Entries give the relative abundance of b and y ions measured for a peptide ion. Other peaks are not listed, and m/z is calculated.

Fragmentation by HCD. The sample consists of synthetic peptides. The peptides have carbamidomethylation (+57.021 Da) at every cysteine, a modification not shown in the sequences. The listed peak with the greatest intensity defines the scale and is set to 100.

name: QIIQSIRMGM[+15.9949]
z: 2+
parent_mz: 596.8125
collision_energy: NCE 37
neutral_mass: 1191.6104
#Ion m/z, Relative intensity, Ion
166.053, 100, y1
242.150, 68, b2
312.154, 4, y5++
354.115, 6, y3
355.234, 12, b3
510.216, 23, y4
623.300, 16, y5
710.332, 68, y6
838.391, 63, y7
951.475, 61, y8
1027.572, 9, b9

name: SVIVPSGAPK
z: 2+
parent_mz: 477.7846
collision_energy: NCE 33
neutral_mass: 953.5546
#Ion m/z, Relative intensity, Ion
147.113, 3, y1
187.108, 46, b2
244.166, 35, y2
278.658, 18, y6++
300.192, 30, b3
315.203, 3, y3
328.192, 1, y7++
372.224, 5, y4
399.260, 1, b4
459.256, 6, y5
556.309, 100, y6
655.377, 26, y7
711.404, 1, b8
768.461, 26, y8
867.530, 1, y9

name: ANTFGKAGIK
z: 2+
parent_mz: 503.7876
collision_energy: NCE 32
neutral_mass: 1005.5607
#Ion m/z, Relative intensity, Ion
147.113, 37, y1
186.087, 65, b2
260.197, 5, y2
287.135, 23, b3
317.218, 12, y3
360.724, 10, y7++
388.255, 25, y4
411.248, 38, y8++
468.269, 28, y9++
516.350, 9, y5
573.372, 100, y6
619.320, 2, b6
720.440, 90, y7
747.378, 6, b8
821.488, 71, y8
860.462, 6, b9
935.531, 4, y9

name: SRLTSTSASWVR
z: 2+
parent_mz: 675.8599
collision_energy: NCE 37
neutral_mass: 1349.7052
#Ion m/z, Relative intensity, Ion
175.119, 100, y1
244.140, 32, b2
274.187, 10, y2
367.196, 29, b7++
460.267, 3, y3
547.299, 6, y4
618.336, 14, y5
632.344, 4, y11++
646.352, 10, b6
705.368, 29, y6
733.384, 14, b7
804.421, 21, b8
806.416, 29, y7
891.453, 64, b9
893.448, 54, y8
994.495, 70, y9
1077.532, 38, b10
1107.579, 55, y10
1176.601, 10, b11

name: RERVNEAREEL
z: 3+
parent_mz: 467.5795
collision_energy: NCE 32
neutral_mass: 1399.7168
#Ion m/z, Relative intensity, Ion
132.102, 70, y1
221.630, 48, b3++
286.151, 18, b2
328.185, 18, b5++
392.707, 52, b6++
428.225, 30, b7++
546.288, 26, y4
558.294, 27, y9++
617.325, 100, y5
622.815, 40, y10++
746.368, 42, y6
860.411, 39, y7
959.479, 24, y8

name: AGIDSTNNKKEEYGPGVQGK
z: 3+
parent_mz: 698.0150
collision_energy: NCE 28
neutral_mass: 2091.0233
#Ion m/z, Relative intensity, Ion
129.066, 9, b2
147.113, 29, y1
204.134, 37, y2
242.150, 25, b3
332.193, 26, y3
357.177, 48, b4
444.209, 11, b5
579.791, 14, b11++
585.336, 45, y6
642.357, 65, y7
644.312, 23, b12++
725.844, 24, b13++
754.355, 24, b14++
774.394, 31, y14++
805.420, 36, y8
824.918, 29, y15++
868.434, 90, y16++
925.948, 100, y17++
934.463, 29, y9
1063.505, 29, y10

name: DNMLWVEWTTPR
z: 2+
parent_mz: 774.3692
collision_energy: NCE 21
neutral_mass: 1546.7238
#Ion m/z, Relative intensity, Ion
175.119, 1, y1
230.077, 25, b2
272.172, 30, y2
361.118, 61, b3
373.219, 40, y3
474.202, 47, b4
474.267, 13, y4
537.772, 3, y8++
594.314, 3, y9++
659.834, 4, y10++
660.281, 20, b5
660.346, 19, y5
759.349, 18, b6
789.389, 51, y6
888.457, 73, y7
1074.537, 100, y8
1175.519, 11, b9
1187.621, 21, y9
1276.567, 2, b10
1318.661, 3, y10

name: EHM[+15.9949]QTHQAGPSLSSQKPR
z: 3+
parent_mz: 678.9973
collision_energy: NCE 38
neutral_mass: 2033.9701
#Ion m/z, Relative intensity, Ion
175.119, 8, y1
267.109, 52, b2
272.172, 34, y2
400.267, 12, y3
408.240, 9, y7++
454.688, 11, b7++
500.283, 12, y9++
528.325, 10, y4
615.357, 34, y5
702.389, 98, y6
815.473, 38, y7
902.505, 46, y8
999.558, 50, y9
1056.580, 100, y10
1127.617, 71, y11
1255.675, 11, y12

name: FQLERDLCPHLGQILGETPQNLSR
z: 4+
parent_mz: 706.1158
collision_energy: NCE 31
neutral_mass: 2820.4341
#Ion m/z, Relative intensity, Ion
175.119, 4, y1
262.151, 6, y2
276.134, 4, b2
357.698, 61, y6++
375.235, 3, y3
408.222, 13, y7++
489.278, 17, y4
531.755, 1, b8++
532.265, 6, b13+++
617.337, 15, y5
648.811, 10, b10++
678.358, 1, y18+++
678.367, 1, y12++
703.358, 5, b18+++
705.353, 10, b11++
714.389, 100, y6
733.864, 5, b12++
778.395, 1, b20+++
789.389, 6, b6
797.893, 67, b13++
815.437, 12, y7
849.443, 1, y22+++
854.435, 56, b14++
902.473, 4, b7
910.977, 17, b15++
939.488, 19, b16++
944.480, 4, y8
1001.501, 19, y9
1004.009, 24, b17++
1054.533, 4, b18++
1062.504, 8, b8
1296.615, 2, b10
1409.699, 1, b11